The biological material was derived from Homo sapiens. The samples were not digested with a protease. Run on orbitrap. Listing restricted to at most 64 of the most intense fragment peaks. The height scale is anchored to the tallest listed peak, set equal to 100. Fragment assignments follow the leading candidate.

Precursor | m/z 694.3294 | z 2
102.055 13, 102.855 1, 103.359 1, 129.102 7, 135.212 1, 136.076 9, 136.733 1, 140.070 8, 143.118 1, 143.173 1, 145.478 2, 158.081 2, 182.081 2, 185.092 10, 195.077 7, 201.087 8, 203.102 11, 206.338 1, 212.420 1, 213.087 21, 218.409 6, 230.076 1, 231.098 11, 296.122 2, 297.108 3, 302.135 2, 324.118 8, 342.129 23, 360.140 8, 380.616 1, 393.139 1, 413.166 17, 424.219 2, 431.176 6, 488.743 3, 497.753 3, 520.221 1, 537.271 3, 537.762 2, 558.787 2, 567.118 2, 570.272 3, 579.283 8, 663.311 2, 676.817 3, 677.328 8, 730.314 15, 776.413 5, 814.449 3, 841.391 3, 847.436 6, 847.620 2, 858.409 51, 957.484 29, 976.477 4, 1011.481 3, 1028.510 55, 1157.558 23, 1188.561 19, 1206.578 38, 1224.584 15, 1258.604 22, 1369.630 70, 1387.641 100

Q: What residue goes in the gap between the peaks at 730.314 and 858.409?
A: Gap of 128.095 observed, consistent with residue mass 128.095 for lysine (K).

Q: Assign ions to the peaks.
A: 102.055 = a1 | 136.076 = immonium Y | 182.081 = y1 | 201.087 = internal-EA | 203.102 = a2 | 213.087 = b2-H2O | 230.076 = internal-ND | 231.098 = b2 | 297.108 = y2 | 302.135 = internal-TEA | 342.129 = b3-H2O | 360.140 = b3 | 393.139 = y3-H2O | 413.166 = b4-H2O | 431.176 = b4 | 537.271 = b9-H2O 2+ | 537.762 = b9-NH3 2+ | 570.272 = y9-H2O 2+ | 579.283 = y9 2+ | 730.314 = y5 | 858.409 = y6 | 957.484 = y7 | 1011.481 = y8-NH3 | 1028.510 = y8 | 1157.558 = y9 | 1188.561 = b10-H2O | 1206.578 = b10 | 1258.604 = y10 | 1387.641 = prec

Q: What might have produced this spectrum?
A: ETEAVKRYNDY, very strong

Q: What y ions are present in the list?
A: y1, y2, y5, y6, y7, y8, y9 and y10.

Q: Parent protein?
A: Serrate RNA effector molecule homolog (SRRT, Q9BXP5), residues 165 to 175.